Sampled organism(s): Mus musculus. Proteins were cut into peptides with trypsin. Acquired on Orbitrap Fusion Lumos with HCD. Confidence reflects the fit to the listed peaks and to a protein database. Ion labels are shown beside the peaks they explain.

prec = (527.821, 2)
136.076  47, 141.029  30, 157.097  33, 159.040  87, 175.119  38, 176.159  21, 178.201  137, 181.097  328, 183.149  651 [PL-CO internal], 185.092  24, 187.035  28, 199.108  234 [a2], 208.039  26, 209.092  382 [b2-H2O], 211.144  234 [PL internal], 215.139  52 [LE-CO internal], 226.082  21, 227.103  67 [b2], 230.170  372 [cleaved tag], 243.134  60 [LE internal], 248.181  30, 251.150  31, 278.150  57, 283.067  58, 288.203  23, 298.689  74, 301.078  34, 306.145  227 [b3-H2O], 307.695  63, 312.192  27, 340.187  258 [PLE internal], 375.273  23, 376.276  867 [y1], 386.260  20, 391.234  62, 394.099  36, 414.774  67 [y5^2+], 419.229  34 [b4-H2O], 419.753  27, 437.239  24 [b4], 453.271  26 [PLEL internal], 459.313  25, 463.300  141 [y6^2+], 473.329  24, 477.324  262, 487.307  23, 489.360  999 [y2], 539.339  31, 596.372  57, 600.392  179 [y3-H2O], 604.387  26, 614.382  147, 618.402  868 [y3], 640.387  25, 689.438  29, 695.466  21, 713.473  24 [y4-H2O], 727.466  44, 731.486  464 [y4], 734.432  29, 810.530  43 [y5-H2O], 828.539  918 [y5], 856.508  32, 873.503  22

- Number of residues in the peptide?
  Number of residues: 7.

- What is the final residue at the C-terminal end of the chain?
  Lysine, written K.

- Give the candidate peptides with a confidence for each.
  EPPLELK(+229.16)
Estimated probability: 99%
Lower-ranked matches: none found

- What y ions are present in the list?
  y1, y2, y3, y4, y5 and y6.

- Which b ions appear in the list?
  b2 and b4.

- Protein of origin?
  Actin-related protein 2/3 complex subunit 2 (Arpc2, Q9CVB6), residues 204 to 210.